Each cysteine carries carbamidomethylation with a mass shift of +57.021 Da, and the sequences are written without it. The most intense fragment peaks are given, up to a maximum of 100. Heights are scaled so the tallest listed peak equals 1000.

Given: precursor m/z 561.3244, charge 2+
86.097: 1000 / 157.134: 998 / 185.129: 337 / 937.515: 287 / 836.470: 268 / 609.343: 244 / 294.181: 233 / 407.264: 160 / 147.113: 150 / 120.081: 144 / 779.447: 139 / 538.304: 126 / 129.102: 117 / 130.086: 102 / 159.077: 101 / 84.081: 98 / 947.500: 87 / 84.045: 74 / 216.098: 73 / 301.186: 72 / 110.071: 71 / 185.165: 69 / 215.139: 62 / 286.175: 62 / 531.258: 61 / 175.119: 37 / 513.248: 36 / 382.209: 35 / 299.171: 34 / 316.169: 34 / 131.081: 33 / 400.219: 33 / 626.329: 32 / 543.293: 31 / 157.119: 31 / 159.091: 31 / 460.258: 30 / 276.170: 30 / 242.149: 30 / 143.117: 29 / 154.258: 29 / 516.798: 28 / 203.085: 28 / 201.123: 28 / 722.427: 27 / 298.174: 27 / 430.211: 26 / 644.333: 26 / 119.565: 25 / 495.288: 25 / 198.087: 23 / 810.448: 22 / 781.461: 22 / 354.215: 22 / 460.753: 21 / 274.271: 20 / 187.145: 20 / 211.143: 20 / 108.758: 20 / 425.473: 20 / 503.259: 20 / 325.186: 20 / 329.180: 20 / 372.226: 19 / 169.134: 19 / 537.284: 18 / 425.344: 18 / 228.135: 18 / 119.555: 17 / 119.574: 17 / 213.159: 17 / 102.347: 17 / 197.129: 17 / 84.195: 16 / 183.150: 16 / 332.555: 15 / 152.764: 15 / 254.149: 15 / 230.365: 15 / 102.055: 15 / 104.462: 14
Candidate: ALTGGIAMLFK
Conf.: 0.99
Monoisotopic mass: 1120.6315 Da
Matched intensity: 81%
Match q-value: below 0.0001
Taxon: Drosophila melanogaster
Annotated peaks:
84.081: imm(K-NH3)
86.097: imm(L/I)
120.081: imm(F)
129.102: y1-H2O
130.086: y1-NH3
131.081: internal TG-CO
147.113: y1
157.134: a2
159.077: internal TG
185.129: b2
187.145: internal LT-CO
197.129: internal LT-H2O
198.087: internal TGG-H2O
203.085: internal AM
215.139: internal LT
216.098: internal TGG
228.135: internal GGI
242.149: internal GIA
276.170: y2-H2O
286.175: b3
294.181: y2
299.171: internal GGIA
316.169: internal IAM
325.186: b4-H2O
329.180: internal LTGG
372.226: a5
382.209: b5-H2O
400.219: b5
407.264: y3
460.258: y9-H2O++
460.753: y9-NH3++
495.288: b6-H2O
516.798: y10-H2O++
538.304: y4
609.343: y5
722.427: y6
779.447: y7
810.448: b9-H2O
836.470: y8
937.515: y9

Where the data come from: Sample from Drosophila melanogaster. Protein digestion was performed with trypsin. The mass spectrometer used was Q Exactive HF, with HCD as the fragmentation method.